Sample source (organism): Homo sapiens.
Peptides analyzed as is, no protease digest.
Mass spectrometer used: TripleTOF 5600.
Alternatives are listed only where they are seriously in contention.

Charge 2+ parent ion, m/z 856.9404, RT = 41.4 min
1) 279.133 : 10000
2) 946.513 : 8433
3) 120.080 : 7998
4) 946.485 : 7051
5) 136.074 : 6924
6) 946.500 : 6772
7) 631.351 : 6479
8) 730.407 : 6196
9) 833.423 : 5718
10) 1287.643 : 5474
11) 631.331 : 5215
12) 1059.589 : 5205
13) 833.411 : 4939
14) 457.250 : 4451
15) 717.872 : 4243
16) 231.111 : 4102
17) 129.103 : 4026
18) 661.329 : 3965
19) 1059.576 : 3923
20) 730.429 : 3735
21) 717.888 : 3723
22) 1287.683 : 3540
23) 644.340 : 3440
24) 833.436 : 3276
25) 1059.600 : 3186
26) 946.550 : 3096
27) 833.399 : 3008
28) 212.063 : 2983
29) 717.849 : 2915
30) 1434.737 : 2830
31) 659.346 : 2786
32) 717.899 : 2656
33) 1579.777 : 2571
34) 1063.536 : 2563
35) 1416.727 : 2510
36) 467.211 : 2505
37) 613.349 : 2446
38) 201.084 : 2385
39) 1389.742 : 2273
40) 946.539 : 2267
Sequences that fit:
* KSGTASVVCLLNNFYP (0.90)
Modifications: none; Chemical formula: C77H121N19O23S; Calculated monoisotopic mass: 1711.8603 Da; Intensity explained: 40%; Cleavages seen: 6 of 15; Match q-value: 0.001; Order taken from the database: K1-V8, Y15-P16
Peak identities:
279.133  y2
120.080  immonium F
136.074  immonium Y
946.500  b10
730.407  b8
833.423  b9
1059.589  b11
717.872  b14 2+
1287.683  b13
644.340  b13 2+
1434.737  b14
1579.777  b15-H2O
1416.727  b14-H2O